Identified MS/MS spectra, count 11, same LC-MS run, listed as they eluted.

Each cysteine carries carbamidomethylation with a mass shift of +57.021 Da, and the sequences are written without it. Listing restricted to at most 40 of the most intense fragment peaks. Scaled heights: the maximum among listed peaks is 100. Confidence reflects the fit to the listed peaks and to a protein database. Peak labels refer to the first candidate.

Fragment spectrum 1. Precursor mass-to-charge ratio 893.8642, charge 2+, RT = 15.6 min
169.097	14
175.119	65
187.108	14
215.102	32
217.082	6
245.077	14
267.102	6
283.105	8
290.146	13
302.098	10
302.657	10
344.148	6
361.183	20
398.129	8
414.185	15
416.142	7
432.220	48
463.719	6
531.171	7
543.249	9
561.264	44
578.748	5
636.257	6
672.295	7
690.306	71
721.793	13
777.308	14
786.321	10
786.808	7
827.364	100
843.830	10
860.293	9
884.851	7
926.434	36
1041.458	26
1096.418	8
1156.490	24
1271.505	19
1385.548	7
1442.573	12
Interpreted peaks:
175.119	y1
187.108	a2
215.102	b2
217.082	int(DE-CO)
245.077	int(DE)
290.146	y2
302.098	int(DEG)
344.148	b3
361.183	y3
416.142	int(DEGN)
432.220	y4
463.719	y8++
543.249	y5-H2O
561.264	y5
578.748	y10++
636.257	y11++
672.295	y6-H2O
690.306	y6
721.793	y13++
777.308	y14-H2O++
786.321	y14++
827.364	y7
843.830	y15++
860.293	b8
884.851	precursor-NH3++
926.434	y8
1041.458	y9
1096.418	b10
1156.490	y10
1271.505	y11
1385.548	y12
1442.573	y13
What it could be:
#1 VDEGNDDDVHEEAADR as its M+1 isotope (confident, 99%)
Backbone bonds with an ion: 15 of 15
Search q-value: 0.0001

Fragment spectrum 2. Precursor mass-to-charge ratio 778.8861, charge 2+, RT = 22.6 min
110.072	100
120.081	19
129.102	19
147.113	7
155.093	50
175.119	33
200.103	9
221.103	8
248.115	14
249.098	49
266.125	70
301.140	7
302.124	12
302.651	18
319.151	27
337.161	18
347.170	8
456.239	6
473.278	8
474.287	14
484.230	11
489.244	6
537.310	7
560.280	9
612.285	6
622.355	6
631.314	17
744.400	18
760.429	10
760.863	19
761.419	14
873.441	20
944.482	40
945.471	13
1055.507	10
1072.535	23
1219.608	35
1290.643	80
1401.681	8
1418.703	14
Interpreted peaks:
110.072	immonium H
120.081	immonium F
175.119	y1
200.103	int(QA)
248.115	b2-H2O
249.098	b2-NH3
266.125	b2
319.151	b3-H2O
337.161	b3
347.170	int(QAF)
484.230	b4
489.244	y4
560.280	y5
612.285	b5
631.314	y6
744.400	y7
873.441	y8
944.482	y9
1055.507	y10-NH3
1072.535	y10
1219.608	y11
1290.643	y12
1401.681	y13-NH3
1418.703	y13
What it could be:
#1 HQAFQAELAANAER as its M+1 isotope (confident, 99%)
Backbone bonds with an ion: 11 of 13
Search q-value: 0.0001

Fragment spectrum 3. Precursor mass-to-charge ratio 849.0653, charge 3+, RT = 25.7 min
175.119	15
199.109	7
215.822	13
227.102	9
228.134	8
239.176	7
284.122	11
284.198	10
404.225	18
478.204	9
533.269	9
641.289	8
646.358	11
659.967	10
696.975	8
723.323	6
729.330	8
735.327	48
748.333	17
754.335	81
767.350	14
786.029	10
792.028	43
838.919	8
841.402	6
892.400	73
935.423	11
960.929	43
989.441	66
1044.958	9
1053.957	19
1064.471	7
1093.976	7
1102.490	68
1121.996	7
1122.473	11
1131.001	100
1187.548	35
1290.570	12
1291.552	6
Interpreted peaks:
175.119	y1
199.109	int(PE-CO)
227.102	int(PE)
284.122	int(GPE)
284.198	b3
404.225	y4
533.269	y5
646.358	y6
754.335	y20+++
767.350	y13++
792.028	y21+++
892.400	y15++
935.423	y8
960.929	y16++
989.441	y17++
1044.958	y18-H2O++
1053.957	y18++
1064.471	y9
1093.976	y19-NH3++
1102.490	y19++
1121.996	y20-H2O++
1122.473	y20-NH3++
1131.001	y20++
1187.548	y21++
1290.570	y11
What it could be:
#1 GILGPEGHSYSRPEECEIEATGR as its M+1 isotope (confident, 99%)
Backbone bonds with an ion: 15 of 22
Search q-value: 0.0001

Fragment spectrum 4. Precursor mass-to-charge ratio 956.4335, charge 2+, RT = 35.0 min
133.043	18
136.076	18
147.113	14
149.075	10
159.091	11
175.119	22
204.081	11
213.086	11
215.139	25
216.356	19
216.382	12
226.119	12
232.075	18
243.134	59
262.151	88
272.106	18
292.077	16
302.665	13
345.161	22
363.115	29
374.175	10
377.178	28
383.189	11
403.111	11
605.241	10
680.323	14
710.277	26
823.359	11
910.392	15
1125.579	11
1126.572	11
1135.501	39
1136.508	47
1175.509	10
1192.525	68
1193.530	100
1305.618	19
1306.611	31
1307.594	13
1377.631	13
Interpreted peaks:
133.043	immonium C(cam)
175.119	y1
204.081	int(CA-CO)
215.139	a2
226.119	int(PQ)
232.075	int(CA)
243.134	b2
262.151	y2
292.077	int(MC)
345.161	int(CAL)
363.115	int(MCA)
374.175	b3
377.178	y3
605.241	b5
710.277	y6
823.359	y7
910.392	y8
1135.501	y10
1136.508	y10 M+1
1175.509	y11-NH3
1192.525	y11
1193.530	y11 M+1
1305.618	y12
1306.611	y12 M+1
What it could be:
#1 LEMCALGPQSLSMDDSR as its M+2 isotope (confident, 99%)
Backbone bonds with an ion: 11 of 16
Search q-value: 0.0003

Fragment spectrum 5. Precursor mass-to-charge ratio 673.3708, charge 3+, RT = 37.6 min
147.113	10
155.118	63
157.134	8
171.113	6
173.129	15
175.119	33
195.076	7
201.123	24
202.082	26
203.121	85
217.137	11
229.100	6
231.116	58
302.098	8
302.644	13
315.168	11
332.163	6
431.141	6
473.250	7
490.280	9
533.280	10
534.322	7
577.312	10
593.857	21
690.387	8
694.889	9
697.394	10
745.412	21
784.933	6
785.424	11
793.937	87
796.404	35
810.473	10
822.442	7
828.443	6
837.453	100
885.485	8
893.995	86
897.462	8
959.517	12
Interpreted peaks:
173.129	int(IS-CO)
175.119	y1
201.123	int(IS)
203.121	a2
231.116	b2
332.163	int(MIS)
473.250	y4-NH3
490.280	y4
577.312	y5
593.857	y10++
690.387	y6
694.889	y12++
745.412	y13++
784.933	y14-H2O++
785.424	y14-NH3++
793.937	y14++
828.443	y15-H2O++
837.453	y15++
885.485	y16-NH3++
893.995	y16++
959.517	y17++
What it could be:
#1 VMISPTSDRLQVLSPFAR as its M+1 isotope (confident, 99%)
Backbone bonds with an ion: 11 of 17
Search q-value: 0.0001

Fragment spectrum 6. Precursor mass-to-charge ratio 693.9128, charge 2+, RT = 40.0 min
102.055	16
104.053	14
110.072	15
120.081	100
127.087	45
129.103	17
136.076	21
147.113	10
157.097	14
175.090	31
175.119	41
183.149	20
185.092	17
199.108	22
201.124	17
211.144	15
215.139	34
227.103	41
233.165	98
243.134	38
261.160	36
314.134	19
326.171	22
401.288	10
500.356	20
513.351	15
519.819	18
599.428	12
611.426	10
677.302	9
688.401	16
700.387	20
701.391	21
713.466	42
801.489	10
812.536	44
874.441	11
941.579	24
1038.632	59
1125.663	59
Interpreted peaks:
102.055	immonium E
120.081	immonium F
157.097	int(SP-CO)
175.119	y1
185.092	int(SP)
199.108	int(PE-CO)
201.124	int(IS)
227.103	int(PE)
233.165	a2
261.160	b2
314.134	int(SPE)
326.171	int(PEV)
401.288	y3
500.356	y4
519.819	y9++
599.428	y5
713.466	y6
812.536	y7
941.579	y8
1038.632	y9
1125.663	y10
What it could be:
#1 FISPEVNVVLLR as its M+1 isotope (confident, 99%)
Backbone bonds with an ion: 9 of 11
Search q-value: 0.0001

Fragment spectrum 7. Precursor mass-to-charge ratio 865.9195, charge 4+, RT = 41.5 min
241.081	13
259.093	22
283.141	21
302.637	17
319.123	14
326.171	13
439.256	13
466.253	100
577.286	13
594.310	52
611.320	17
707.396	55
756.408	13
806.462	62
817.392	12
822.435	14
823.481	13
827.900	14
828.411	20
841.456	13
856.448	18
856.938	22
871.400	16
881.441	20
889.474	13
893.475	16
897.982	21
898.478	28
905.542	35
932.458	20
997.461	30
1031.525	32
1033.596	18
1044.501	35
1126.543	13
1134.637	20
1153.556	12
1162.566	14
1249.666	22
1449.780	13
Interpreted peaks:
241.081	int(EE-H2O)
259.093	int(EE)
283.141	int(QPG)
466.253	y4
577.286	y5-NH3
594.310	y5
707.396	y6
806.462	y7
932.458	b8
1031.525	b9
1033.596	y9
1134.637	y10
1162.566	b10
1249.666	y11
1449.780	y13
What it could be:
#1 TLTTEKEEVMEEELCWSLDTQVVIQPGHR as its M+3 isotope (probable, 90%)
Backbone bonds with an ion: 11 of 28
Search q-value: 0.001

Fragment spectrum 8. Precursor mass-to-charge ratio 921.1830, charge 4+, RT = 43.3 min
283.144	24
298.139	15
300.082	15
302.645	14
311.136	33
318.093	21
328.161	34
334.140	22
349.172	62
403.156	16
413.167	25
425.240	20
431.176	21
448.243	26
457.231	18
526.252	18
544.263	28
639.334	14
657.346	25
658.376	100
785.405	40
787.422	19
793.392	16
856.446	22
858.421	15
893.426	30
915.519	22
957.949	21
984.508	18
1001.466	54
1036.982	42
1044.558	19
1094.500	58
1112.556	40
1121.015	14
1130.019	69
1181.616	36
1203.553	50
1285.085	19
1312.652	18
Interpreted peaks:
300.082	int(DDS-H2O)
318.093	int(DDS)
328.161	int(QAQ)
334.140	int(FAD)
349.172	y3
425.240	int(PLVD)
431.176	int(LDDS)
448.243	y4
457.231	b4
526.252	b5-H2O
544.263	b5
639.334	b6-H2O
657.346	b6
658.376	y6
785.405	b7
787.422	y7
793.392	y13++
856.446	b8
893.426	y15++
915.519	y8
957.949	y16++
984.508	b9
1001.466	y17++
1036.982	y18++
1044.558	y9
1094.500	y19++
1112.556	b10
1121.015	y20-H2O++
1130.019	y20++
1181.616	y10
1203.553	y21++
1285.085	y22++
1312.652	y11
What it could be:
#1 LLDDSLQAQQYFADASEAESWMHEKEPLVDSK as its M+1 isotope (confident, 99%)
Backbone bonds with an ion: 23 of 31
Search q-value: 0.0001

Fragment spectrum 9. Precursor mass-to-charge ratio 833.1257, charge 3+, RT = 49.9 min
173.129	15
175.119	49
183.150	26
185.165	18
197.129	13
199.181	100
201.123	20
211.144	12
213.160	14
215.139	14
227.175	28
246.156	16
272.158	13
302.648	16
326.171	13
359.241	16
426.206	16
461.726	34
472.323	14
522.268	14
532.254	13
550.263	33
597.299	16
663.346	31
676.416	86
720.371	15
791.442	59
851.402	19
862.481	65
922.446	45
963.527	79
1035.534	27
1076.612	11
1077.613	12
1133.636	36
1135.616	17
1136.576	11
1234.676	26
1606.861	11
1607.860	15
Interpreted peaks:
175.119	y1
183.150	int(IP-CO)
197.129	int(IT-H2O)
199.181	a2
211.144	int(IP)
215.139	int(IT)
227.175	b2
246.156	y2
326.171	int(PID)
359.241	y3
472.323	y4
550.263	int(PIDSH)
663.346	int(PIDSHI)
676.416	y6
791.442	y7
862.481	y8
963.527	y9
1076.612	y10
1077.613	y10 M+1
1133.636	y11
1234.676	y12
1606.861	y16
1607.860	y16 M+1
What it could be:
#1 LIPIDSHIGMAITGLTADGFLLAR as its M+2 isotope (probable, 90%)
Backbone bonds with an ion: 13 of 23
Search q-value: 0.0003

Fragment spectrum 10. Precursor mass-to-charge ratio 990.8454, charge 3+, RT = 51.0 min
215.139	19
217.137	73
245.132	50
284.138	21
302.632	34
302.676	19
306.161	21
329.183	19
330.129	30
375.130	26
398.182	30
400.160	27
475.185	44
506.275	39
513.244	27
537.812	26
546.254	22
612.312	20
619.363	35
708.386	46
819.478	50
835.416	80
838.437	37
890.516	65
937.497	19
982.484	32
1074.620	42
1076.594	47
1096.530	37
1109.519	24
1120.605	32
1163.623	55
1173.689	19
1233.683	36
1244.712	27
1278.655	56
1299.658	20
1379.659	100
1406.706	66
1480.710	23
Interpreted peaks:
215.139	int(IT)
217.137	a2
245.132	b2
284.138	int(PW)
398.182	int(PWN)
537.812	b10++
708.386	b6
835.416	y7
982.484	y8
1074.620	b10
1096.530	y9
1163.623	b21-H2O++
1173.689	b11
1244.712	b12
1379.659	y11
1480.710	y12
What it could be:
#1 LMVVHQPIGVVAMITPWNFPLSMMTR as its M+2 isotope (probable, 90%)
Backbone bonds with an ion: 10 of 25
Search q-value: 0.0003

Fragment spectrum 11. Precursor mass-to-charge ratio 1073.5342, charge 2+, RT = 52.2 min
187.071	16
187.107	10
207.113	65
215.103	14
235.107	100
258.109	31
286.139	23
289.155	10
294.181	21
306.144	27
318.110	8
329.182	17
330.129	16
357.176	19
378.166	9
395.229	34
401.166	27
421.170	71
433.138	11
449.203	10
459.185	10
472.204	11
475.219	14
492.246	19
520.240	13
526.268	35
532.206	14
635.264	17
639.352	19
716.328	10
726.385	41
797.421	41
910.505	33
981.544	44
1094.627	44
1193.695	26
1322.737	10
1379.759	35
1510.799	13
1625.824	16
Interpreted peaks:
187.071	int(AD)
187.107	int(DV-CO)
207.113	a2
215.103	int(DV)
235.107	b2
258.109	int(AAD)
286.139	int(ADV)
294.181	y2
306.144	b3
318.110	int(MGE)
330.129	int(DVD)
357.176	int(AADV)
395.229	y3
401.166	int(ADVD)
421.170	b4
433.138	int(DMGE)
492.246	a5
520.240	b5
526.268	y4
635.264	b6
639.352	y5
726.385	y6
797.421	y7
910.505	y8
981.544	y9
1094.627	y10
1193.695	y11
1322.737	y12
1379.759	y13
1510.799	y14
1625.824	y15
What it could be:
#1 YAADVDMGEVLALASLMTFK as its M+1 isotope (confident, 99%)
Backbone bonds with an ion: 17 of 19
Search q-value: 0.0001

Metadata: Taxon: Echinococcus multilocularis. The study characterises the proteome of in vitro grown Echinococcus multilocularis metacestodes, comparing vesicle tissue, vesicle fluid and conditioned culture medium, plus vesicle fluid from infected mice, and uses targeted proteomics to follow uptake of HA-tagged antigen B subunits. Sample conditions: material: metacestode vesicle tissue; method: nanoLC C18, Q Exactive, data-dependent label-free. The sample was digested using trypsin. Fragmentation: HCD.